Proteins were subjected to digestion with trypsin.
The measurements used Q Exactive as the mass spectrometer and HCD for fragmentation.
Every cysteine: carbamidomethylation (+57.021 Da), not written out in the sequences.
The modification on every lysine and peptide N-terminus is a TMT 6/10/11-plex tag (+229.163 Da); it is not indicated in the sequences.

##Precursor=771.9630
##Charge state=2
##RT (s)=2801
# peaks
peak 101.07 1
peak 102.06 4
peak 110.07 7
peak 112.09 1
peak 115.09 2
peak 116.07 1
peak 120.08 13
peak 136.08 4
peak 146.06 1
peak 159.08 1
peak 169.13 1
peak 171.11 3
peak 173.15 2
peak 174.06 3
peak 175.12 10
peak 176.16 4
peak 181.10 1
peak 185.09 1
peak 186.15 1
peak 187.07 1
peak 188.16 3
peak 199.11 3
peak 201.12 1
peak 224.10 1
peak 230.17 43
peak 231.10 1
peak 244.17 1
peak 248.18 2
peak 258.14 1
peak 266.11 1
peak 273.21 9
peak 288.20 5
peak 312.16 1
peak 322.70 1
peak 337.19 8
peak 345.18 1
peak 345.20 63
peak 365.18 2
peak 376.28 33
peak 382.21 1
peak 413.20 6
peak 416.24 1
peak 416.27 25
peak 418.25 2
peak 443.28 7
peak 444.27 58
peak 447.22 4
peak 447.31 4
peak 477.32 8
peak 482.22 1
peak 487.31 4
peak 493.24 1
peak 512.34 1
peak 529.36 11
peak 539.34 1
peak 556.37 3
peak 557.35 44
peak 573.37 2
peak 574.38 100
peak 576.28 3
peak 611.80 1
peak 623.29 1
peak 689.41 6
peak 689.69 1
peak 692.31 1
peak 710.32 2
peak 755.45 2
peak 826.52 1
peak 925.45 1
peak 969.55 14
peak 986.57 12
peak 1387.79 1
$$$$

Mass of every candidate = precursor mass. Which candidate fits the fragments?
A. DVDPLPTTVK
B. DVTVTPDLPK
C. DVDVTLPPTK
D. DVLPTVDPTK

Final answer: D, DVLPTVDPTK. Totals of matched b and y ions: 3 for A, 3 for B, 7 for C and 10 for D.

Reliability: 99%
Fragment assignments:
internal PT-CO: 171.11
internal PT-H2O: 181.10
internal PT: 199.11
internal TV: 201.12
intact tag: 230.17
internal VDP: 312.16
b1: 345.20
y1: 376.28
internal PTVD: 413.20
a2: 416.27
b2: 444.27
y2: 477.32
a3: 529.36
b3-H2O: 539.34
y3-H2O: 556.37
b3: 557.35
y3: 574.38
y4: 689.41
b5: 755.45
b7: 969.55
y7: 986.57